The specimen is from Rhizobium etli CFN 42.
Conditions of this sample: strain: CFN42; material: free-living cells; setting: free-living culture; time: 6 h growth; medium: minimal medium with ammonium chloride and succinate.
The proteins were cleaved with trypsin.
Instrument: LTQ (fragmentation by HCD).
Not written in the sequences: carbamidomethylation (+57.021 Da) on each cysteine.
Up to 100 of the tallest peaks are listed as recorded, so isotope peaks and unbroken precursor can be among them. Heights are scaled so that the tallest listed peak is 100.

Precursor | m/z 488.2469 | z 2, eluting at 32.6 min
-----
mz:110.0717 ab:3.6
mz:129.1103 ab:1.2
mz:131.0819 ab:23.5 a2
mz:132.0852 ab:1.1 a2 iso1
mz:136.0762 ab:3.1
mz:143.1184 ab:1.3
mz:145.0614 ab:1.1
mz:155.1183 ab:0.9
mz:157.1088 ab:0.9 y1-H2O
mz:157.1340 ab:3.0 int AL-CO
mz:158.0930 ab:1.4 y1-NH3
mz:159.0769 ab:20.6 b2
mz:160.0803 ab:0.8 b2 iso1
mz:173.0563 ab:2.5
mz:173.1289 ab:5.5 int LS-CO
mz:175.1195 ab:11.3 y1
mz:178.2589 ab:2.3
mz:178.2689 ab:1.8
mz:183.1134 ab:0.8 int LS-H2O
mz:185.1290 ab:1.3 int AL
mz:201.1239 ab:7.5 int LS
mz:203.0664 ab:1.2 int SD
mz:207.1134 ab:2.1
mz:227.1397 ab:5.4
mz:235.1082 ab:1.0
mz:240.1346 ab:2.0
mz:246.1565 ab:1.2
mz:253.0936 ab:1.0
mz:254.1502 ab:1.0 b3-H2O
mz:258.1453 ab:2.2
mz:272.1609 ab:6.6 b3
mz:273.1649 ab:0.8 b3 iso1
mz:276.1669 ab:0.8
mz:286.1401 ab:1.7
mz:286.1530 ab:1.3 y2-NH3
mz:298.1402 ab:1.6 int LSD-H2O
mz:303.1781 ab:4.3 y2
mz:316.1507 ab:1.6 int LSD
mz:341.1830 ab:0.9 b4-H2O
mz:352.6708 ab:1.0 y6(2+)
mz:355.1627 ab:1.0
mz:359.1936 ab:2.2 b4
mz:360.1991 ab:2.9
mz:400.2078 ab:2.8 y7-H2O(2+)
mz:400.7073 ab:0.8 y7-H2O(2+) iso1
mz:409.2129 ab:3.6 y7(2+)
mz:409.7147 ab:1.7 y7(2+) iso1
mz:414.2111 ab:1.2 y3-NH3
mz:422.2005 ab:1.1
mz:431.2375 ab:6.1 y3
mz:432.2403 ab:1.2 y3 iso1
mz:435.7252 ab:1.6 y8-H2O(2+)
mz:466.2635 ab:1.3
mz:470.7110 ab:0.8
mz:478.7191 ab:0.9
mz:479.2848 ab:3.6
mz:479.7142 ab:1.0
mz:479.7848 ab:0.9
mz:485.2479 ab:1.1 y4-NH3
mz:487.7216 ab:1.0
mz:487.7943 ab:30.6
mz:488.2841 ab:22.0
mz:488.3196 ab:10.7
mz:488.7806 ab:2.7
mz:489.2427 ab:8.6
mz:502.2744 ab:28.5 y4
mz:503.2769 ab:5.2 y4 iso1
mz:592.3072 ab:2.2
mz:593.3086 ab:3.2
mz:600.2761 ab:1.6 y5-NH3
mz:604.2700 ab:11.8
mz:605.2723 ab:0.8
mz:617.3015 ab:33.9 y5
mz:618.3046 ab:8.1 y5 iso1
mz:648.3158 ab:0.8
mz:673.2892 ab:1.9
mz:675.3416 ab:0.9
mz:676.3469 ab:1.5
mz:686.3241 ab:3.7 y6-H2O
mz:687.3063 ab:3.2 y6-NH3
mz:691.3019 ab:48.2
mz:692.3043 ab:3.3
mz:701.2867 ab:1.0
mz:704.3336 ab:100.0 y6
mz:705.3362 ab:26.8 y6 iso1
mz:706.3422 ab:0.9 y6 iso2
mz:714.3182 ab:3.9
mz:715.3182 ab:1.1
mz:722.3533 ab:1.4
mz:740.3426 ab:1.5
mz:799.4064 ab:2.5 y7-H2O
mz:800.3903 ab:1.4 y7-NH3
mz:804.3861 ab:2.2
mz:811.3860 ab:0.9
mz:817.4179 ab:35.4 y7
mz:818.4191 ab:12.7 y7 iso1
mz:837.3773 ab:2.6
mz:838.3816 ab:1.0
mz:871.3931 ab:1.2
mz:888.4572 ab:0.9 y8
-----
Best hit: SALSDAQQR
ID confidence: 0.99
Alternatives: -
Modifications: none
Formula: C38H66N14O16
Theoretical neutral mass: 974.4781 Da
Error: +1.2 ppm
Cleavages seen: 8 of 8
Source protein: histidine kinase (RHE_CH00030, Q2KE73)
Position in protein: 120-128
Residues whose order the peaks leave open: none
Likely also present: DGLSDENAR, 2+, precursor 488.72. Ions: b2 173.0563, y2 246.1565, b3 286.1401, y3 360.1991, y4 489.2427, y5 604.2700, y6 691.3019, y7 804.3861